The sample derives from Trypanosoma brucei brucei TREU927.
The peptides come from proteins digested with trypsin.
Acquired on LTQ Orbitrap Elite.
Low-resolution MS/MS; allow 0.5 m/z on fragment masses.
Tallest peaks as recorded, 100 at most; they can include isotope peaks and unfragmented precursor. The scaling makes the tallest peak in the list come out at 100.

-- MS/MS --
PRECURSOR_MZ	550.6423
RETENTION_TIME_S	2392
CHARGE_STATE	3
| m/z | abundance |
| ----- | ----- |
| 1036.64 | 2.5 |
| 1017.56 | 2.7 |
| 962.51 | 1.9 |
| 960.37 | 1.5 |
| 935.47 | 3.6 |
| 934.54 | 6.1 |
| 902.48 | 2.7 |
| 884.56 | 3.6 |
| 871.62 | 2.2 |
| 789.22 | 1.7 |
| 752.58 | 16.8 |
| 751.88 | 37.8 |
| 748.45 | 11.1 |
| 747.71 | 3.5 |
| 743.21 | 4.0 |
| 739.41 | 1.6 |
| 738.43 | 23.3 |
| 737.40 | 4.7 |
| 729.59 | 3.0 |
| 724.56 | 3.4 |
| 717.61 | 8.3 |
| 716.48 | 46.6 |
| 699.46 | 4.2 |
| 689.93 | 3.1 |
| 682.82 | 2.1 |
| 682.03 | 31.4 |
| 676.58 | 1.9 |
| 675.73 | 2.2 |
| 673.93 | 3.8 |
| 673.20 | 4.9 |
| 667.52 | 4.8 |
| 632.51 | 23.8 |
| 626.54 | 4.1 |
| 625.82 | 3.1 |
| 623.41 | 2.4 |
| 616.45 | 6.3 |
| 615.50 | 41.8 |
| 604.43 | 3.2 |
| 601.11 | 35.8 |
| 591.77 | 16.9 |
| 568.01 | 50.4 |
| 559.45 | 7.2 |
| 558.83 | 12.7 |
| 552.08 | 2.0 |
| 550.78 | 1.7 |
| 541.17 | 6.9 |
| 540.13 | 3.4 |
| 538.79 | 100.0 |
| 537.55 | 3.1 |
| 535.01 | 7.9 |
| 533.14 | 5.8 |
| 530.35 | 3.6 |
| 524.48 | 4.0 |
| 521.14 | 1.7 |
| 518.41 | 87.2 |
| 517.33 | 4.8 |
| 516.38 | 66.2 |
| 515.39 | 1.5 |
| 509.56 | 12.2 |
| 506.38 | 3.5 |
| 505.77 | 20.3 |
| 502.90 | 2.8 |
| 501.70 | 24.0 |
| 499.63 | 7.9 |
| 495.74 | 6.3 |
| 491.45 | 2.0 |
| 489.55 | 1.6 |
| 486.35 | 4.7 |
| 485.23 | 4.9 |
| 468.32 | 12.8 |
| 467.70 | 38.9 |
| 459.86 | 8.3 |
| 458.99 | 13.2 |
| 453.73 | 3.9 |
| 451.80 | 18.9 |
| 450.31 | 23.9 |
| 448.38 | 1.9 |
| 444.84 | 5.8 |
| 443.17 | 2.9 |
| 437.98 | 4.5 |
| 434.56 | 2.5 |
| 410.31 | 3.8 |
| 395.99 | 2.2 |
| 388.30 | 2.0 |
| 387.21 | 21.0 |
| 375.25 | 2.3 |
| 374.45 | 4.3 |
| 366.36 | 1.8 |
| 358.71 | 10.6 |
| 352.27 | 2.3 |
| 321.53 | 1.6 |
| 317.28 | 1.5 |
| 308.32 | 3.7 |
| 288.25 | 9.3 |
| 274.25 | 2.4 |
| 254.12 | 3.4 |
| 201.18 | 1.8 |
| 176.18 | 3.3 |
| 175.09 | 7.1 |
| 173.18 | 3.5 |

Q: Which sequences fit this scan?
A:
1. RPPVPGGSWTVEVLR, confident

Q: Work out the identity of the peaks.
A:
175.09  y1
254.12  b2
288.25  y2
358.71  y6^2
387.21  y3
388.30  y3 isotope
450.31  b4
451.80  y7^2
458.99  b9-18^2
467.70  b9^2
509.56  b10-18^2
516.38  y4
517.33  y4 isotope
518.41  b10^2
530.35  b5-17
558.83  b11-18^2
568.01  b11^2
591.77  y11-18^2
601.11  y11^2
604.43  b6
615.50  y5
616.45  y5 isotope
632.51  b12^2
682.03  b13^2
716.48  y6
717.61  y6 isotope
738.43  b14^2 or y14-18^2
748.45  b8
902.48  y7
934.54  b9
935.47  b9 isotope
1017.56  b10-18